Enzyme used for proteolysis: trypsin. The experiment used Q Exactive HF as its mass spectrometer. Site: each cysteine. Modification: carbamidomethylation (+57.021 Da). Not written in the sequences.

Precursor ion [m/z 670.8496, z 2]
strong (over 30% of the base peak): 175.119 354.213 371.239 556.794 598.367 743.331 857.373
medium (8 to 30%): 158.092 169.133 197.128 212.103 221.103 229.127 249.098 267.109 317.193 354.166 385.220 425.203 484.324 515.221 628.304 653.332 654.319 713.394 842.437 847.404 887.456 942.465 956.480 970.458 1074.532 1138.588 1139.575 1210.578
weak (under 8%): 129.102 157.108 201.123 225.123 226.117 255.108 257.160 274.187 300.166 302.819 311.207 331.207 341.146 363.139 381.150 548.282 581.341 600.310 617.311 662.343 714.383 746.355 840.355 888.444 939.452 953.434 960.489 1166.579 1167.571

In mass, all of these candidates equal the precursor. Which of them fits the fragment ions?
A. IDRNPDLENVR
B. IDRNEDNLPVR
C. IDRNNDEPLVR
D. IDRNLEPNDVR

Candidate B. Count of matched b and y ions: 7 for A, 15 for B, 9 for C and 8 for D.

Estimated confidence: 99%
Peak annotations:
y1 175.119
y5 598.367
b6 743.331
y3-NH3 354.213
y3 371.239
y9^2 556.794
b7 857.373
a8 942.465
y8 956.480
b8 970.458
int(PV) 197.128
y1-NH3 158.092
int(PV-CO) 169.133
y6 713.394
a10 1138.588
b3 385.220
y4 484.324
y10-NH3 1210.578
b5 628.304
y7 842.437
int(DRNE) 515.221
y1-H2O 157.108
y2-NH3 257.160
y9-NH3^2 548.282
a5 600.310
y5-NH3 581.341
y8-NH3 939.452
a2 201.123
b7-NH3 840.355
b10 1166.579
y2 274.187
b8-NH3 953.434
Likely co-fragmented peptide: EHNLTEQQWR (2+), giving b2 267.109, b3 381.150, y4 617.311, y5 746.355, y6 847.404, y7 960.489, y8 1074.532